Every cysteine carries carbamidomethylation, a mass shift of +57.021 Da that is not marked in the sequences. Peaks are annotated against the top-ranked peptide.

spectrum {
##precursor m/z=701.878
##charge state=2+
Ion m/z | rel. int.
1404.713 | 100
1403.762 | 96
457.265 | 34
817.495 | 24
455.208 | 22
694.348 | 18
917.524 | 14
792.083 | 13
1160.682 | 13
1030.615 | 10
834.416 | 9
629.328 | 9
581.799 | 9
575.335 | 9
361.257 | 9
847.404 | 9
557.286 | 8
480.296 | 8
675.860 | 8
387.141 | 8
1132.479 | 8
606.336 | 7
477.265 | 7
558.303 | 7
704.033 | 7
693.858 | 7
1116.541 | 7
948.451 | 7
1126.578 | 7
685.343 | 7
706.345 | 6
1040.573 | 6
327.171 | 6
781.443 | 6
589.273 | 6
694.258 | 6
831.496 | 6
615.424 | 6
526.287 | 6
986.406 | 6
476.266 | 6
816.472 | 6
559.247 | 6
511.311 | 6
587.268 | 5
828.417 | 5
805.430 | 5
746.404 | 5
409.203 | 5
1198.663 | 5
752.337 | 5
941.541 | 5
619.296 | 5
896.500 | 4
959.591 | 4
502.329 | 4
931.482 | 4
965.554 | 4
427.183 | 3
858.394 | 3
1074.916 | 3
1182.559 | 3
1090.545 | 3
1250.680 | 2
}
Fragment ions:
  476.266 y4
  575.335 y5
  816.472 y7
  1030.615 y8
  587.268 b4
  828.417 b6
  1040.573 b8
  558.303 y5-NH3
Call: NEEK(hib)IQVLTDK
Assignment confidence: 0.40
Not ruled out: anything else - 0.60

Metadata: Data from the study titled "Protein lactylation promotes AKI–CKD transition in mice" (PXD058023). The sample is from Mus musculus. Sample conditions: material: kidney. Protein cleavage by trypsin. The measurements were made on timsTOF Pro. Charge deconvolution was applied to those fragments whose charge was readable.